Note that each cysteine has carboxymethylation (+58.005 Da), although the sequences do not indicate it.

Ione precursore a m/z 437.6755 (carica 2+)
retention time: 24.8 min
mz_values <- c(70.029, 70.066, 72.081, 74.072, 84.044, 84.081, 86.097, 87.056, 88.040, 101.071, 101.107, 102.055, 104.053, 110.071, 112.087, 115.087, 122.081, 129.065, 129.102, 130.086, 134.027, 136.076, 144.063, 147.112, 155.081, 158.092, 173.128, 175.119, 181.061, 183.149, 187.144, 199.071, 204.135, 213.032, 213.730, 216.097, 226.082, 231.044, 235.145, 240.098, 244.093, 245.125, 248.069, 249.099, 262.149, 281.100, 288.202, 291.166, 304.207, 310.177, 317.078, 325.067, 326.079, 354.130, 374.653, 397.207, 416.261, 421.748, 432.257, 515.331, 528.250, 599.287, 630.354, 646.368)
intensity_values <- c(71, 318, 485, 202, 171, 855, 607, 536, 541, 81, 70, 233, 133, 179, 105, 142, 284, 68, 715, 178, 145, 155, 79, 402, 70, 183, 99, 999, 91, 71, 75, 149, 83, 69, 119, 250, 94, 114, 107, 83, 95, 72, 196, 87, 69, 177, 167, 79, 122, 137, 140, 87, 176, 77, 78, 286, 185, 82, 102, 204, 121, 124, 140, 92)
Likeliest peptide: NCAMSYK - good, 85%; else anything else - speculative, 15%
Chemical formula: C35H55N9O13S2; Monoisotopic mass: 873.3361 Da; Bonds covered: 5 of 6; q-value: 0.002; Termini: one end was not made by the enzyme
Fragment assignments: 147.112 [y1], 310.177 [y2], 397.207 [y3], 528.250 [y4], 599.287 [y5], 129.102 [y1-H2O], 130.086 [y1-NH3], 87.056 [a1], 248.069 [a2], 84.081 [imm K-NH3], 101.107 [imm K], 104.053 [imm M], 136.076 [imm Y]

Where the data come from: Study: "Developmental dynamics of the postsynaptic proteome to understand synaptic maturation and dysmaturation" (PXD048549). The study's record names Callithrix jacchus and Mus musculus. Postsynaptic density purified by differential and sucrose gradient centrifugation; reduction, carboxymethylation, desalting, trypsin digestion; nano-LC C18 250 min gradient on Q Exactive HF-X, positive mode, top-10 data-dependent acquisition, label-free quantification. Recorded for this sample: health: normal; time: adult; extract: postsynaptic density fraction. Protease used: trypsin. These are HCD spectra acquired on Q Exactive HF-X.